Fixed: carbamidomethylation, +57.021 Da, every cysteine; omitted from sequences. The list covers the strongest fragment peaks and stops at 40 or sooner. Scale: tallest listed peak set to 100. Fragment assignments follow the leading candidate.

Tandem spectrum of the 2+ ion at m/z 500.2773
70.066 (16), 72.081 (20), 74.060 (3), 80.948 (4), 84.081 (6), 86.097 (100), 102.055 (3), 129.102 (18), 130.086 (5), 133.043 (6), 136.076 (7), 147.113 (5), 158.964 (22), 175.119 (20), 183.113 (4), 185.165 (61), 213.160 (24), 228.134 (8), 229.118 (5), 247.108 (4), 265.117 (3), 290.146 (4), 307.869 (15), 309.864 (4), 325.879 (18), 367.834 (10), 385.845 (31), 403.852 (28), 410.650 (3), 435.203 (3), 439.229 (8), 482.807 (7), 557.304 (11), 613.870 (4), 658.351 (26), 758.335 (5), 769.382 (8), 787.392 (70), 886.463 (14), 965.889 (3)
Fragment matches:
y1	175.12
y2	290.15
y5	557.30
y6	658.35
y7	787.39
y8	886.46
b2	213.16
y7-H2O	769.38
a2	185.17
internal-VE	229.12
imm. P	70.07
imm. V	72.08
imm. T	74.06
imm. L/I	86.10
imm. E	102.06
Assignment: IVETGPIDR 0.99
PTMs: none; Formula: C43H74N12O15; Monoisotopic mass: 998.5397 Da; Bond coverage: 6 of 8; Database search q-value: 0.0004; Source protein: Peptide/opine/nickel ABC uptake transporter, ATP-binding protein (appF, A0A060HRQ3); Position in protein: 241-249; Observed mass: 998.540 Da; Order not shown by the fragments: G5-I7

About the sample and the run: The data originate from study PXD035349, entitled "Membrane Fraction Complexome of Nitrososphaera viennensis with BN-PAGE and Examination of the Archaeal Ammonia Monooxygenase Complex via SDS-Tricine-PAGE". Sample from Nitrososphaera viennensis EN76. Conditions of this sample: strain: EN76; material: membrane fraction; medium: freshwater medium with ammonium chloride and pyruvate; setting: continuous bioreactor culture; extract: n-dodecyl-beta-D-maltoside solubilised membrane proteins, gel bands. Enzyme: trypsin. Acquisition was done on Q Exactive HF. Note that fragments of known charge are reported as if singly charged.